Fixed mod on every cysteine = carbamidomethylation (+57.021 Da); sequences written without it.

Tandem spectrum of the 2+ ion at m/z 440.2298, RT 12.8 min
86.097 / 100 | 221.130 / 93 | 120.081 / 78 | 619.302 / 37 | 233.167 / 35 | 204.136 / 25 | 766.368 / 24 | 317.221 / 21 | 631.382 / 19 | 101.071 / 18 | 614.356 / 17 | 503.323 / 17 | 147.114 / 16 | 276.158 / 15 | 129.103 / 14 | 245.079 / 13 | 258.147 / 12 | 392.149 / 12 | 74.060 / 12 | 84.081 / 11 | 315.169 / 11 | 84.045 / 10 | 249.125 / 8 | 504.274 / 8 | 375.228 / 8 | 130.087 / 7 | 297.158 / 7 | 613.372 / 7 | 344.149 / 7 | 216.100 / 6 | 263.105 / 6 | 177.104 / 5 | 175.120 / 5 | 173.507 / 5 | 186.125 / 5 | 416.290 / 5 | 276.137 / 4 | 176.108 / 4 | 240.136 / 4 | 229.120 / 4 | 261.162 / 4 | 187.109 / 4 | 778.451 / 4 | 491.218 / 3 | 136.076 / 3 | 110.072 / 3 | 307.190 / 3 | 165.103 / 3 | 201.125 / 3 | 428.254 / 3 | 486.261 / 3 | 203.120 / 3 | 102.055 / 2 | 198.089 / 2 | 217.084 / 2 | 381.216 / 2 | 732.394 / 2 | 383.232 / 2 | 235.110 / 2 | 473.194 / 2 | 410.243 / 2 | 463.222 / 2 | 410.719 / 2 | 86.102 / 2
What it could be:
1) LFDEVEK, 99%
Elemental formula: C40H62N8O14 | Mass error: +7.4 ppm | Backbone bonds with an ion: 6 of 6 | Source protein: Heat shock protein 104 (HSP104, P31539) | Position in protein: 684-690 | Protein's organism: Saccharomyces cerevisiae | Observed mass: 878.445 Da | Order taken from the database: none
Peak identities:
84.05,immonium E-H2O
84.08,immonium K-NH3
86.10,immonium L/I
102.06,immonium E
120.08,immonium F
129.10,y1-H2O
130.09,y1-NH3
147.11,y1
201.13,internal EV-CO
217.08,internal DE-CO
229.12,internal EV
233.17,a2
235.11,internal FD-CO
245.08,internal DE
258.15,y2-H2O
261.16,b2
263.11,internal FD
276.16,y2
344.15,internal DEV
375.23,y3
392.15,internal FDE
473.19,internal DEVE
486.26,y4-H2O
491.22,internal FDEV
504.27,y4
619.30,y5
766.37,y6

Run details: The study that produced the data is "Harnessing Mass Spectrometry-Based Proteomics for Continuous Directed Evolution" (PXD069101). The sample derives from Saccharomyces cerevisiae. Sample conditions: method: nano C18 LC, Orbitrap Fusion DDA, label-free. Protease for the digest: trypsin. Fragmentation by HCD.